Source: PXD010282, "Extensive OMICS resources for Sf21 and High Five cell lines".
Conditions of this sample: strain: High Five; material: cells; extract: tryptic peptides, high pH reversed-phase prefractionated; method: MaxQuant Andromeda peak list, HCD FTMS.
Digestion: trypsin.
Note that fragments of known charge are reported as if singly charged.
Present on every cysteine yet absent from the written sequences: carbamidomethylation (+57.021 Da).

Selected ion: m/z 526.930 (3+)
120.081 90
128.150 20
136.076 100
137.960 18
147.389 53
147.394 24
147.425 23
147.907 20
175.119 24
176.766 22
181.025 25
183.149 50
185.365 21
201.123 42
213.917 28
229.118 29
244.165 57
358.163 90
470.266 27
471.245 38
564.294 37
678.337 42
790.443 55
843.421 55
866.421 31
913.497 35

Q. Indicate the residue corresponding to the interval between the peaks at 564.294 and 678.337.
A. That is a gap of 114.043, so it matches asparagine (N) (residue mass 114.043).

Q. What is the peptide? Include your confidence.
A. LN[+0.9840]ELLETSNFQNR, 0.98

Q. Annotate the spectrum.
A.
175.119  y1
564.294  y4
678.337  y5
866.421  y7
229.118  b2
358.163  b3
471.245  b4
201.123  a2
120.081  immonium F

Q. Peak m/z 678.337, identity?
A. At m/z 678.337 the ion is y5, which denotes the last 5 residues (NFQNR), charge 1+.

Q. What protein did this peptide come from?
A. Proteasome activator complex subunit 3 isoform X1 (LOC118268860, A0A9R0D430, Spodoptera frugiperda), residues 41 to 53; the same sequence is also encoded elsewhere (other genes: 1).

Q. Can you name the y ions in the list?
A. y1, y4, y5 and y7.